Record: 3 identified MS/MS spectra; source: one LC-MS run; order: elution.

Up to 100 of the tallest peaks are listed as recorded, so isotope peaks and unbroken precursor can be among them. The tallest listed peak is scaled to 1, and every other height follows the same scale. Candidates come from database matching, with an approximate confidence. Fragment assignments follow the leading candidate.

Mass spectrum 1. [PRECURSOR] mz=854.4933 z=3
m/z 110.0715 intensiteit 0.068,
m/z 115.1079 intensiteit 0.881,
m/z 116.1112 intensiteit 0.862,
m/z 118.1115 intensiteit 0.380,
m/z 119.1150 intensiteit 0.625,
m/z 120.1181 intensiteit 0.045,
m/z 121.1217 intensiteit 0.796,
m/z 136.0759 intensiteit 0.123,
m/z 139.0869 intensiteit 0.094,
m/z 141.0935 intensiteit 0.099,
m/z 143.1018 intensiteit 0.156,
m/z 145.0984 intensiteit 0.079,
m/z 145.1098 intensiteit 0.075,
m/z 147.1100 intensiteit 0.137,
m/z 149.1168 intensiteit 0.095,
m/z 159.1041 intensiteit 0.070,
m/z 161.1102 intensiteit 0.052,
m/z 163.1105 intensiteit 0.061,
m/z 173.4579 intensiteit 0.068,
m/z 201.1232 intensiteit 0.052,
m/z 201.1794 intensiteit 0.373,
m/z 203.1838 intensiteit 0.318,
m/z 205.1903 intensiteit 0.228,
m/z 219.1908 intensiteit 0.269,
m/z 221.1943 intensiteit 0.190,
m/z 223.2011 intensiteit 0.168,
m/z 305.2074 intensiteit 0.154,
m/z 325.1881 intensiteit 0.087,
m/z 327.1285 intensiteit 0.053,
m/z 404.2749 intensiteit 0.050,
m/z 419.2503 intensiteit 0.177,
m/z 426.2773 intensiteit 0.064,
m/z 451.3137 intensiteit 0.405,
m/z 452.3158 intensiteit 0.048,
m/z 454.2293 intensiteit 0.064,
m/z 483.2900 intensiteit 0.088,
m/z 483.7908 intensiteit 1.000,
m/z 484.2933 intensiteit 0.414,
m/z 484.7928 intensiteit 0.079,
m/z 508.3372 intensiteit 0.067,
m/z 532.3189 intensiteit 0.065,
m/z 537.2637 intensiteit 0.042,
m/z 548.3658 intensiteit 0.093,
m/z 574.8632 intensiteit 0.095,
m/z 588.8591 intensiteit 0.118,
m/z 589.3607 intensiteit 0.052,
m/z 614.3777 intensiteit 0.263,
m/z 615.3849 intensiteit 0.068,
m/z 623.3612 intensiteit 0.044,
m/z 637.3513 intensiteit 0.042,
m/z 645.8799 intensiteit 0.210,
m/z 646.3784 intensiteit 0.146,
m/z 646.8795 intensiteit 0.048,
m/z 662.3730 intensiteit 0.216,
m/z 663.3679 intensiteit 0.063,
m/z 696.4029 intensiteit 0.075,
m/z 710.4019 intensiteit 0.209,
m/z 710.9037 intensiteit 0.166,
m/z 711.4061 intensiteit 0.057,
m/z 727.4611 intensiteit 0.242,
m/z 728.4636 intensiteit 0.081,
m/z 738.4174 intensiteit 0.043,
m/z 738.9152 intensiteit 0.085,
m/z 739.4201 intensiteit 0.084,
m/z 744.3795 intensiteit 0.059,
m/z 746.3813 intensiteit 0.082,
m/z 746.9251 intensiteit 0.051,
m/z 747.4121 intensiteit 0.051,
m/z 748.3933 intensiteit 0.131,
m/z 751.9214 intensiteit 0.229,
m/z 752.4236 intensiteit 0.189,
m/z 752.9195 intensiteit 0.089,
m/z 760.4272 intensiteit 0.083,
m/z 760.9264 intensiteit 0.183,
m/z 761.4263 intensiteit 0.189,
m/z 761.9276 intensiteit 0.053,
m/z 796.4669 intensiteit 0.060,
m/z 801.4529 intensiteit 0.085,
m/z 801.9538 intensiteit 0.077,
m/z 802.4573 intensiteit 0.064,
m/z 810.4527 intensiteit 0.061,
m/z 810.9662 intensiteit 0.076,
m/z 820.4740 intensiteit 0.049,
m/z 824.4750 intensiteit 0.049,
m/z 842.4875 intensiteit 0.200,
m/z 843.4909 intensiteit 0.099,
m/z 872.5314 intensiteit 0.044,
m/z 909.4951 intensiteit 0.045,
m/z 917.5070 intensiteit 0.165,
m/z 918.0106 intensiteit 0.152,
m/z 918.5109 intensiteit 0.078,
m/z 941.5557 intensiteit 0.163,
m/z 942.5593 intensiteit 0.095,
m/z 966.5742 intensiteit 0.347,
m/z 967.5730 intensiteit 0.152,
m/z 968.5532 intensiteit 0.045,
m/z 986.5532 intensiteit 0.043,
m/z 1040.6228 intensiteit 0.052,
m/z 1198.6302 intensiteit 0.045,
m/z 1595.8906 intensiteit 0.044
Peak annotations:
- 483.7908: b3^2
- 115.1079: reporter
- 116.1112: reporter
- 121.1217: reporter
- 119.1150: reporter
- 484.2933: b3^2 13C
- 451.3137: y1
- 118.1115: reporter
- 966.5742: b3
- 614.3777: y2
- 727.4611: y3
- 751.9214: b8-H2O^2
- 645.8799: b6^2
- 710.4019: b7^2
- 842.4875: y4
- 761.4263: b8^2 13C
- 752.4236: b8-H2O^2 13C
- 760.9264: b8^2
- 419.2503: b1
- 710.9037: b7^2 13C
- 917.5070: b11^2
- 941.5557: y5
- 918.0106: b11^2 13C
- 967.5730: b3 13C
- 646.3784: b6^2 13C
- 136.0759: imm(Y)
- 588.8591: b5^2
- 843.4909: y4 13C
- 942.5593: y5 13C
- 752.9195: b8-H2O^2 13C2
- 801.4529: b9-H2O^2
- 728.4636: y3 13C
- 484.7928: b3^2 13C2
- 918.5109: b11^2 13C2
- 801.9538: b9-H2O^2 13C
- 615.3849: y2 13C
- 532.3189: b4^2
- 454.2293: internal PLNE
- 426.2773: b2^2
- 802.4573: b9-H2O^2 13C2
- 810.4527: b9^2
- 711.4061: b7^2 13C2
- 761.9276: b8^2 13C2
- 201.1232: internal TV
- 1040.6228: y6
- 589.3607: b5^2 13C
- 824.4750: y4-H2O
- 646.8795: b6^2 13C2
- 452.3158: y1 13C
- 120.1181: reporter
Ranking:
  (itraq8)-NK(itraq8)DPLNETVVDLYK(itraq8) with an M+1 precursor, probability 0.99
Formula: C94[13C]21H190N27[15N]3O34
Explained intensity: 68%
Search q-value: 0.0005

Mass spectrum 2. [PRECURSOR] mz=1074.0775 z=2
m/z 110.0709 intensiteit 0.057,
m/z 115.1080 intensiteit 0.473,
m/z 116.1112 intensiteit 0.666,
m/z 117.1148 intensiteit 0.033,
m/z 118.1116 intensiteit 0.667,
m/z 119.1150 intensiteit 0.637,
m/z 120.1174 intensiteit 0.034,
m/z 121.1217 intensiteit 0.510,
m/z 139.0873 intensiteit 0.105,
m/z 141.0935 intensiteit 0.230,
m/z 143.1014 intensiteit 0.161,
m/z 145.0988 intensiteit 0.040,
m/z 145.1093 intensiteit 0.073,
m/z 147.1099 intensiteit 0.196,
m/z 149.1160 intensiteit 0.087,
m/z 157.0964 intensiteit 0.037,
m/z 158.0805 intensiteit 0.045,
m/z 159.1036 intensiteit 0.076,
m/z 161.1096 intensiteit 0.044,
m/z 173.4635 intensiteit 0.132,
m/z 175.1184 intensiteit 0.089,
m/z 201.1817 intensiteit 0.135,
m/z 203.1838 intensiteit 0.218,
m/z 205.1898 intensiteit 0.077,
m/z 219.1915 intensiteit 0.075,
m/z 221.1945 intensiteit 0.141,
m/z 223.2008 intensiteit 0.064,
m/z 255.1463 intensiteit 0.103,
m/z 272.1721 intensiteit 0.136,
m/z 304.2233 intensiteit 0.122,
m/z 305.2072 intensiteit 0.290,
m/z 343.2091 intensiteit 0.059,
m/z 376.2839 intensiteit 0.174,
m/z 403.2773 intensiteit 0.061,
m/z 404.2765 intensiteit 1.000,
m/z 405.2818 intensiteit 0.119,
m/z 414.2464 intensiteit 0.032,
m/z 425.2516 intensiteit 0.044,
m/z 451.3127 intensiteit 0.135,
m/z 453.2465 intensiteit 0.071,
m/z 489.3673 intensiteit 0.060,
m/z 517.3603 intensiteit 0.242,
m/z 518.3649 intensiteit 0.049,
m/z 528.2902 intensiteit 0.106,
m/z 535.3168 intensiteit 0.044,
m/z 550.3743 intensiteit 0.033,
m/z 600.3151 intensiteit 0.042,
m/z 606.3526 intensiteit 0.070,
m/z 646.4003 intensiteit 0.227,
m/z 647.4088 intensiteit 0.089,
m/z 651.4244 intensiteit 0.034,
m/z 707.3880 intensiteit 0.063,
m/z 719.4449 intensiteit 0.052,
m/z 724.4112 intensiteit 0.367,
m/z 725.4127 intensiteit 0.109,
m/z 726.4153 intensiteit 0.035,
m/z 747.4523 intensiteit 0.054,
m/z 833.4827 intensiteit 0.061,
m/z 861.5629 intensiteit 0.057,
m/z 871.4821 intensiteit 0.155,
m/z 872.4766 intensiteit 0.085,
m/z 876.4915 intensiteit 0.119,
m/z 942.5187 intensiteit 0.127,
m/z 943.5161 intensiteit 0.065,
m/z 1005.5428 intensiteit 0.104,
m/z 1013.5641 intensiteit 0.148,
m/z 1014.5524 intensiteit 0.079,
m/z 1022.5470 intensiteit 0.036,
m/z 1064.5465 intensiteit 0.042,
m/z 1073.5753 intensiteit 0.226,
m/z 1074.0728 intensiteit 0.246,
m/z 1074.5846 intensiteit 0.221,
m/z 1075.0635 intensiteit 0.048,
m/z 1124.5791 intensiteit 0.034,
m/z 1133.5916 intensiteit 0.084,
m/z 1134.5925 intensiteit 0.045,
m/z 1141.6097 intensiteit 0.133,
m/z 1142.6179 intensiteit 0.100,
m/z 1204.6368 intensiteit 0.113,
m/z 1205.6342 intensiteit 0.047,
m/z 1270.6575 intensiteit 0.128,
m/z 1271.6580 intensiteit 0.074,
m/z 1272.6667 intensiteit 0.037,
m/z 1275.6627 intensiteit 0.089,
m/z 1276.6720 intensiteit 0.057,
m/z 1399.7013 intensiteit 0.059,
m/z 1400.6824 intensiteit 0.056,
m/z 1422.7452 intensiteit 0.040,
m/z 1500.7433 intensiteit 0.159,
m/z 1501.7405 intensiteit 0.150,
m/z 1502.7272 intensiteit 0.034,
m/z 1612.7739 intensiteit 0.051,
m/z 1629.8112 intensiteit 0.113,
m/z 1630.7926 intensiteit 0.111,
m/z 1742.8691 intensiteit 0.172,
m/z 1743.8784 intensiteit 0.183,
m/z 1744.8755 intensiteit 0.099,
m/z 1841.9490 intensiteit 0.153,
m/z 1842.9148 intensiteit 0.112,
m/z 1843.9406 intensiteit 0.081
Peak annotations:
- 404.2765: b1
- 118.1116: reporter
- 116.1112: reporter
- 119.1150: reporter
- 121.1217: reporter
- 115.1080: reporter
- 724.4112: y8
- 1074.0728: p^2 13C
- 517.3603: b2
- 646.4003: b3
- 1073.5753: p^2
- 1743.8784: y17 13C
- 376.2839: a1
- 1742.8691: y17
- 1500.7433: y15
- 871.4821: y9
- 1501.7405: y15 13C
- 1013.5641: y11
- 272.1721: y2
- 1141.6097: y12
- 1270.6575: y13
- 942.5187: y10
- 405.2818: b1 13C
- 876.4915: b5
- 1629.8112: y16
- 1204.6368: b8
- 725.4127: y8 13C
- 528.2902: y6
- 1005.5428: b6
- 255.1463: y2-NH3
- 1142.6179: y12 13C
- 1744.8755: y17 13C2
- 647.4088: b3 13C
- 1275.6627: b9
- 175.1184: y1
- 1133.5916: b7
- 1271.6580: y13 13C
- 453.2465: internal PVGGAA
- 943.5161: y10 13C
- 707.3880: y8-NH3
- 489.3673: a2
- 343.2091: y3
- 1399.7013: y14
- 1276.6720: b9 13C
- 747.4523: b4
- 1612.7739: y16-NH3
- 518.3649: b2 13C
- 1205.6342: b8 13C
- 1134.5925: b7 13C
- 1422.7452: b10
- 157.0964: internal VG
- 1272.6667: y13 13C2
- 726.4153: y8 13C2
- 120.1174: reporter
- 1124.5791: y12-NH3
- 117.1148: reporter
- 414.2464: y4
Ranking:
  (itraq8)-VLETEEQAAFPVGGAAPR with an M+1 precursor, probability 0.99
Formula: C88[13C]7H152N25[15N]O30
Explained intensity: 70%
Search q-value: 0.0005

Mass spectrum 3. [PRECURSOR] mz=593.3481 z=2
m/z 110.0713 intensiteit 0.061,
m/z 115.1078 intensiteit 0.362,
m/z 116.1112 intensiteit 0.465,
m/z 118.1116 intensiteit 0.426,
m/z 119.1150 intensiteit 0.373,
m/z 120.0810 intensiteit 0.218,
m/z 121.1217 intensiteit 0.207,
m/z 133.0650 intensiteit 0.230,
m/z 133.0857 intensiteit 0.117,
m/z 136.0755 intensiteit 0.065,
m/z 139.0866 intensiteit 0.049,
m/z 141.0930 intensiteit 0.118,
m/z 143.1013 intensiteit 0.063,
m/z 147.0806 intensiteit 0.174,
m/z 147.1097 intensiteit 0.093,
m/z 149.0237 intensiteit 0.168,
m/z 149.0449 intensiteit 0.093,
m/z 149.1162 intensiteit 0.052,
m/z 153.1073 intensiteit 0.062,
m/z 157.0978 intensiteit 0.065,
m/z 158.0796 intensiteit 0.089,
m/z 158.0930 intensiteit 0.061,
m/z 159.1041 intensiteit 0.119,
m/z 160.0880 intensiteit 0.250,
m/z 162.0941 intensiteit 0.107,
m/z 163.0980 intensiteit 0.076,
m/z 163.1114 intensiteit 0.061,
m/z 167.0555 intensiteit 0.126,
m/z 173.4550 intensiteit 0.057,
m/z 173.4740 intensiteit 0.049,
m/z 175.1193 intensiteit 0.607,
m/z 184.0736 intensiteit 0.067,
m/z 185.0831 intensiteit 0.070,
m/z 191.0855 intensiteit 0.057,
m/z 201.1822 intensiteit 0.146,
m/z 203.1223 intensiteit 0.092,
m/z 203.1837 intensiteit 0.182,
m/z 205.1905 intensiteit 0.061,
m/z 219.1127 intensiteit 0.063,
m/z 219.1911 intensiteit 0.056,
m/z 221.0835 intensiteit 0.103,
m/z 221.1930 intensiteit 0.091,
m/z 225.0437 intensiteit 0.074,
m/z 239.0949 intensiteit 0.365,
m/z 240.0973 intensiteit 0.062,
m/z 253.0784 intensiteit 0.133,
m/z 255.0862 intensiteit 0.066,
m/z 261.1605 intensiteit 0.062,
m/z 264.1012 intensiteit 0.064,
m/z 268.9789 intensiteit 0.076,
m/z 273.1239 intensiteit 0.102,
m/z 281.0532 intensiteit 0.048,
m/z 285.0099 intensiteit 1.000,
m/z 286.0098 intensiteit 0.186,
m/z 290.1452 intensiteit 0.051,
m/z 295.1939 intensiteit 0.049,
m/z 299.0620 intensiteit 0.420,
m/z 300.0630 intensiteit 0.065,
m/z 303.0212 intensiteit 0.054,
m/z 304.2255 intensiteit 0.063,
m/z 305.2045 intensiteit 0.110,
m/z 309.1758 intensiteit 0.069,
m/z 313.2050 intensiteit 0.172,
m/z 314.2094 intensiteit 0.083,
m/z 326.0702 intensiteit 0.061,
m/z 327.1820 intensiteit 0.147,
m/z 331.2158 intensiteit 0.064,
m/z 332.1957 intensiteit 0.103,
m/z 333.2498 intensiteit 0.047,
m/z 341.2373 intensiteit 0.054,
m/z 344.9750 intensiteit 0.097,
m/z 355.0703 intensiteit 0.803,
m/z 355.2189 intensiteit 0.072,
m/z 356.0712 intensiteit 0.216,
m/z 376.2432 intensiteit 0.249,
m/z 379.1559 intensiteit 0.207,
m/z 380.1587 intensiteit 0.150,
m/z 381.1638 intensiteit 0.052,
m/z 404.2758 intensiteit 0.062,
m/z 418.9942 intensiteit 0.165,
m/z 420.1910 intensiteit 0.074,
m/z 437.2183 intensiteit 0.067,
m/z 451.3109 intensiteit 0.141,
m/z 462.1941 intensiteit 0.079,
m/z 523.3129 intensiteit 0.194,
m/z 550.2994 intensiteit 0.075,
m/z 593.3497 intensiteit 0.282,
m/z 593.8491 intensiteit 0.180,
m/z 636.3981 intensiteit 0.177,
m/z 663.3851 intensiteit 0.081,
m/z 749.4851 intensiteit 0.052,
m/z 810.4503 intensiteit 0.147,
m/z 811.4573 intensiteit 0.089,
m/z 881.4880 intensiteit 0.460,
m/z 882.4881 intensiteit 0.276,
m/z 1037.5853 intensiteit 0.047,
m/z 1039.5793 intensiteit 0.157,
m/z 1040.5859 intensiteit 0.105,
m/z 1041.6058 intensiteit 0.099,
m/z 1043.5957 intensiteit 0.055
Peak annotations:
- 175.1193: y1
- 116.1112: reporter
- 118.1116: reporter
- 119.1150: reporter
- 115.1078: reporter
- 593.3497: p^2
- 376.2432: b1
- 121.1217: reporter
- 523.3129: b2
- 593.8491: p^2 13C
- 636.3981: b3
- 810.4503: y6
- 332.1957: y5^2
- 273.1239: y2-NH3
- 811.4573: y6 13C
- 663.3851: y5
- 550.2994: y4
- 420.1910: y3-NH3
- 437.2183: y3
- 158.0930: y1-NH3
- 749.4851: b4
- 290.1452: y2
Ranking:
  (itraq8)-AFLLFDR, probability 0.99
Formula: C50[13C]7H88N13[15N]O13
Precursor mass error: -3.7 ppm
Explained intensity: 30%
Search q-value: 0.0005

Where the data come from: Sample: Sus scrofa domesticus. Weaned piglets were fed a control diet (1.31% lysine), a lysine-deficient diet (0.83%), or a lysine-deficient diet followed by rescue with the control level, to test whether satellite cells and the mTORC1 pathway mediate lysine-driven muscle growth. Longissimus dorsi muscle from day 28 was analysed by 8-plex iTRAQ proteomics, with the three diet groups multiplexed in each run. The digestion used trypsin. Mass spectrometer: Orbitrap Fusion. Fragmentation method: HCD.